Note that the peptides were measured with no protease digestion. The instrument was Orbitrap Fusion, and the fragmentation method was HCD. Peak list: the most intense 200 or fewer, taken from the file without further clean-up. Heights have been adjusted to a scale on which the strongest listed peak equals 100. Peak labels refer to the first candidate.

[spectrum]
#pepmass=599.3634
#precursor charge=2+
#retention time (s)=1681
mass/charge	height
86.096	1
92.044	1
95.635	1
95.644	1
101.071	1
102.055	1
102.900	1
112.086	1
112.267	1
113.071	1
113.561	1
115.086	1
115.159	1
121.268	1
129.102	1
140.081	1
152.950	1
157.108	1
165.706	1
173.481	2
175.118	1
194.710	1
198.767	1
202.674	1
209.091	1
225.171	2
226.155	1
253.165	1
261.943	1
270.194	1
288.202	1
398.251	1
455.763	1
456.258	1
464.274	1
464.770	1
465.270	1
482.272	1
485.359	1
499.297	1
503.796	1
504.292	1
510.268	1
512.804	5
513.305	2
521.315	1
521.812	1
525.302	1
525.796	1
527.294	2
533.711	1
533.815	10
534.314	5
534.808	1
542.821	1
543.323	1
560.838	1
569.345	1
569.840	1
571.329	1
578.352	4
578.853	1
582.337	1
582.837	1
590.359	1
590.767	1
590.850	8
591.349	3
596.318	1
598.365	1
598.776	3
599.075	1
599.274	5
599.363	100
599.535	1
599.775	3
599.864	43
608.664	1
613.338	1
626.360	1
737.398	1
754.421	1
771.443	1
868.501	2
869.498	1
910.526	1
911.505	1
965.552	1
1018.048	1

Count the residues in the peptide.
It has 9 residues.

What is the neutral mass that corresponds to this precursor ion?
The calculation (m/z − 1.00728) × 2 returns 1196.712 Da.

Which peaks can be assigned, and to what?
y2 = 288.202, y7^2 = 464.770, y8^2 = 521.315, b2 = 270.194, b3 = 398.251, b4 = 527.294, b5 = 626.360, b6 = 754.421, b7 = 910.526, b7^2 = 455.763, b8^2 = 533.815, y7-NH3 = 911.505, y7-NH3^2 = 456.258, y8-NH3^2 = 512.804, b2-NH3 = 253.165, b4-NH3 = 510.268, b6-NH3 = 737.398, b8-NH3^2 = 525.302, a4 = 499.297, a5 = 598.365, precursor-H2O^2 = 590.359, precursor-NH3^2 = 590.850, precursor^2 = 599.363, L/I immonium = 86.096, Q immonium = 101.071, E immonium = 102.055, R-NH3 immonium = 112.086, y7^2 iso1 = 465.270, y8-NH3^2 iso1 = 513.305, y8^2 iso1 = 521.812, b8^2 iso1 = 534.314, precursor-NH3^2 iso1 = 591.349, precursor^2 iso1 = 599.864

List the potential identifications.
RLQEVQRRL
Match confidence: 99%